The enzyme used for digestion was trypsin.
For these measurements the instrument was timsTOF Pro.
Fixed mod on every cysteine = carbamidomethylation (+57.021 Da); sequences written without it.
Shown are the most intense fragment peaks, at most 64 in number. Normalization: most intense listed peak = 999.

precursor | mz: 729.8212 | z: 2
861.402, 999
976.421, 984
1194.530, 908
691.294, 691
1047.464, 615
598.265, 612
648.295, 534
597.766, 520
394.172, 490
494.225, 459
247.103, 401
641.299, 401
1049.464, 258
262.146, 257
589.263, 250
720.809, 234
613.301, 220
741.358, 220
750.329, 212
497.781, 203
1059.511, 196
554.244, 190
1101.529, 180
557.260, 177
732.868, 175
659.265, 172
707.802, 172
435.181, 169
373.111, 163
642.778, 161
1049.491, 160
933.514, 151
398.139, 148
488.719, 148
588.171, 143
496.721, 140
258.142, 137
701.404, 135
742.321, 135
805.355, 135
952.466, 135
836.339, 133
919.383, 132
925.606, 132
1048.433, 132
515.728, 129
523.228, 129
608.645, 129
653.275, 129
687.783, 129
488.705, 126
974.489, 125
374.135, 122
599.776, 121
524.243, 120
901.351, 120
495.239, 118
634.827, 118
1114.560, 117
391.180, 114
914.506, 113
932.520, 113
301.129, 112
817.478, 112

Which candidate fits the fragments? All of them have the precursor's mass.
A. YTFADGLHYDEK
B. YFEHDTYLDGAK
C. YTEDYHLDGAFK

A, namely YTFADGLHYDEK. Count of matched b and y ions: 11 for A, 1 for B and 3 for C.

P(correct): 99%
Annotation: b2-H2O 247.10 | y2-H2O 258.14 | int(HY) 301.13 | y3 391.18 | b3-H2O 394.17 | int(TFAD) 435.18 | y8 2+ 488.72 | y9-NH3 2+ 515.73 | y9 2+ 524.24 | y4 554.24 | y10-NH3 2+ 589.26 | y10 2+ 597.77 | y10 2+ isotope 598.27 | y11 2+ 648.30 | y5 691.29 | parent-H2O 2+ 720.81 | b7-H2O 750.33 | y7 861.40 | y8 976.42 | y9 1047.46 | y10 1194.53